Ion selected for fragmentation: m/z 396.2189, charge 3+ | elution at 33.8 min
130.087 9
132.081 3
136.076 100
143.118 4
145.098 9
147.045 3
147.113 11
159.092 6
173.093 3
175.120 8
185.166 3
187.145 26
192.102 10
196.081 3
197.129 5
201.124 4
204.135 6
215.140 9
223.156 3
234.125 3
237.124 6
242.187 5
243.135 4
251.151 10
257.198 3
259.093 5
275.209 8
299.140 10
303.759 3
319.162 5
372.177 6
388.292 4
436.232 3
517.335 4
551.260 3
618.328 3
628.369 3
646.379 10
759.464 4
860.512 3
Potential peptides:
* YYTLEEIKK (99%)
Modifications: none | Molecular formula: C56H87N11O17 | Calculated mass: 1185.6281 Da | Mass error: +5.7 ppm | Bond coverage: 7 of 8 | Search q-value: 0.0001 | Protein: Cytochrome b5 (CYB5A, P00170) | Organism: Equus caballus | Measured neutral mass: 1185.635 Da | Order taken from the database: none
Peak labels: 136.076 immonium Y, 187.145 int(TL-CO), 147.113 y1, 646.379 y5, 299.140 a2, 215.140 int(TL), 130.087 y1-NH3, 275.209 y2, 372.177 int(LEE), 197.129 int(TL-H2O), 242.187 int(IK), 259.093 int(EE), 388.292 y3, 759.464 y6, 243.135 int(LE), 517.335 y4, 860.512 y7, 257.198 y2-H2O, 628.369 y5-H2O

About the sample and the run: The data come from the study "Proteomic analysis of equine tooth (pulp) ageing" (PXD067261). The sample under study is from Equus caballus. Recorded for this sample: material: dental pulp of cheek tooth; extract: guanidine hydrochloride extract. Proteolysis: trypsin. What were the spectra measured on? Q Exactive HF.